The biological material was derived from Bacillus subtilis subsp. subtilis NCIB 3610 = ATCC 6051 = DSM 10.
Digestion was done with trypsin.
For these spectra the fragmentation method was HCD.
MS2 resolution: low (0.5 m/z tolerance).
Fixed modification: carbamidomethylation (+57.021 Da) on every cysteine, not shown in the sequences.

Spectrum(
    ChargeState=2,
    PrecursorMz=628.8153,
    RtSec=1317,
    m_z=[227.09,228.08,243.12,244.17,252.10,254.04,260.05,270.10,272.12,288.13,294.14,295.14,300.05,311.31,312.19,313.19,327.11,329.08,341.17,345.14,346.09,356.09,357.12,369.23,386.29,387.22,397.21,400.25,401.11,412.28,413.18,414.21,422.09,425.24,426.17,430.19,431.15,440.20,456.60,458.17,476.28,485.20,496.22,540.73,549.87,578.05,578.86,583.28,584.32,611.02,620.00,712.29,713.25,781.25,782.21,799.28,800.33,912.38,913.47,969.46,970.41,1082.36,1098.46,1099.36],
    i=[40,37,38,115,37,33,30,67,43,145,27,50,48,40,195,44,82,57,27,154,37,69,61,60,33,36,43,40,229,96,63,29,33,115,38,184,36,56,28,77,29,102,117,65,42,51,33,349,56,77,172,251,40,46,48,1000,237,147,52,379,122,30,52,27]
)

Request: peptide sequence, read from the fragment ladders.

With a charge of 2+, the precursor at m/z 628.8153 amounts to 1255.616 Da as a neutral molecule.

From a start of water plus a proton (19.018), the y ions read from the C-terminal end:
y2 312.19: +293.17 = possibly H + R (order not shown)
y3 425.24: +113.05 = L/I
y4 496.22: +70.98 = A
y5 583.28: +87.06 = S
y6 712.29: +129.01 = E
y7 799.28: +86.99 = S
y8 912.38: +113.10 = L/I
y9 969.46: +57.08 = G
y10 1098.46: +129.00 = E
Subtract the last y ion from the whole peptide (MH+): 158.16 = possibly A + S, or G + T (order not shown)

b ladder, read from the N-terminal end, beginning with a proton (1.007):
b ion 288.13: +287.12 = possibly M + R, or T + W (order not shown)
b ion 345.14: +57.01 = G
b ion 458.17: +113.03 = L/I
b ion 1082.36: +624.19 = a gap (residues unknown)
From: last b ion; to: whole peptide (MH+ - H2O); difference: 156.25 = R

Across the two ladders, b 1082.36 to the complement of y 312.19: 136.92 = H

What the steps support is [158.16]EGLSESALHR; they leave the rest open. Read L as L or I.

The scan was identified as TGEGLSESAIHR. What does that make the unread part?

The gap of 158.16 is TG, calculated 158.069.
Calculated mass 1255.616 Da; observed 1255.616 Da.

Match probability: 0.99
What each peak is: 260.05 (a3), 270.10 (b3-18), 288.13 (b3), 294.14 (y2-18), 295.14 (y2-17), 312.19 (y2), 327.11 (b4-18), 345.14 (b4), 400.25 (y7^2+), 425.24 (y3), 426.17 (y3 isotope), 430.19 (a5), 440.20 (b5-18), 458.17 (b5), 485.20 (y9^2+), 496.22 (y4), 549.87 (y10^2+), 583.28 (y5), 584.32 (y5 isotope), 620.00 (p-18^2+), 712.29 (y6), 713.25 (y6 isotope), 781.25 (y7-18), 799.28 (y7), 800.33 (y7 isotope), 912.38 (y8), 913.47 (y8 isotope), 969.46 (y9), 970.41 (y9 isotope), 1082.36 (b11), 1098.46 (y10), 1099.36 (y10 isotope)